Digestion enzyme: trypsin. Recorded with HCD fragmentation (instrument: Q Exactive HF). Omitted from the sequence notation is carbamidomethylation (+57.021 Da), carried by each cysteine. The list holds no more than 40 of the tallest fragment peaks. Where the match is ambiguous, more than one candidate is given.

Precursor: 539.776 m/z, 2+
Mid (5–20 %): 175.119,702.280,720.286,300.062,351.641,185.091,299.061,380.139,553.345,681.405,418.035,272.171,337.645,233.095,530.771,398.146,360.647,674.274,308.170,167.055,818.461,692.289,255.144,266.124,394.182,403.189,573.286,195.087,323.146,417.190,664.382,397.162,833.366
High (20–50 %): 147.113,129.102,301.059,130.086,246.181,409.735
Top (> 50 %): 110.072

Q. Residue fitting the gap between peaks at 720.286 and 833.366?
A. The separation is 113.080, consistent with leucine or isoleucine (L/I) at residue mass 113.084.

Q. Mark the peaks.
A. 147.113 (y1 +K), 246.181 (y2 +V), 553.345 (y5 +GHL), 681.405 (y6 +Q), 818.461 (y7 +H), 409.735 (y7++), 398.146 (b3 +EMH), 720.286 (b6 +QGH), 360.647 (b6++), 833.366 (b7 +L), 417.190 (b7++), 129.102 (y1-H2O), 130.086 (y1-NH3), 664.382 (y6-NH3), 380.139 (b3-H2O), 702.280 (b6-H2O), 351.641 (b6-H2O++), 233.095 (a2), 692.289 (a6), 530.771 (prec-H2O++), 195.087 (internal GH), 266.124 (internal HQ), 308.170 (internal GHL), 323.146 (internal HQG), 397.162 (internal MHQ), 110.072 (imm H)

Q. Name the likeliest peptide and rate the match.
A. EMHQGHLVK (firm)